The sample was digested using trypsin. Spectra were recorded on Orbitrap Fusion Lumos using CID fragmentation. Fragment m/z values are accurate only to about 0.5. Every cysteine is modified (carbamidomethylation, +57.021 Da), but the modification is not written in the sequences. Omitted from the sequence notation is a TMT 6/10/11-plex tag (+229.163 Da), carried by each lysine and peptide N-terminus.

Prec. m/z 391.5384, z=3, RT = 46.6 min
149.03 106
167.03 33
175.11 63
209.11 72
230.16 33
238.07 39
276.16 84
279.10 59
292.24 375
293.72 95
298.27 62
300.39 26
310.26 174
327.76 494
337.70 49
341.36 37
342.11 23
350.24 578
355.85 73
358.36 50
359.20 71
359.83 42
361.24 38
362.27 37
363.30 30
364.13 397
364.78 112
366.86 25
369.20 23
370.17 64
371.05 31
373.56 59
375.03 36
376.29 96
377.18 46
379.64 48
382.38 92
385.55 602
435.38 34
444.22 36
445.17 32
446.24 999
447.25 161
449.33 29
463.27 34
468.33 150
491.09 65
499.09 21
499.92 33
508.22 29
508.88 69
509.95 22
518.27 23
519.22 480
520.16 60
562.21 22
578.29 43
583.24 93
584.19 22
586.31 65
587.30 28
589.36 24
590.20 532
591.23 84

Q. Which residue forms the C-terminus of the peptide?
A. Arginine [R].

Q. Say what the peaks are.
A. y_1 +R = 175.11, y_2 +T = 276.16, y_4 +GI = 446.24, y_5 +H = 583.24, y_5^2 = 292.24, y_6^2 +A = 327.76, b_2 +CE = 519.22, b_3 +A = 590.20, b_4^2 +H = 364.13, parent-H2O^3 = 385.55, y_4 M+1 = 447.25, b_2 M+1 = 520.16, y_5 M+1 = 584.19, b_3 M+1 = 591.23

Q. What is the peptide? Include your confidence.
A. CEAHGITR (high)

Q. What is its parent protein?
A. Major urinary protein (P02761), residues 157 to 164 (shared; other genes: 9).

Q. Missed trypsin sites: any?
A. No site was missed.

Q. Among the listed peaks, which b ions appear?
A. b2, b3 and b4.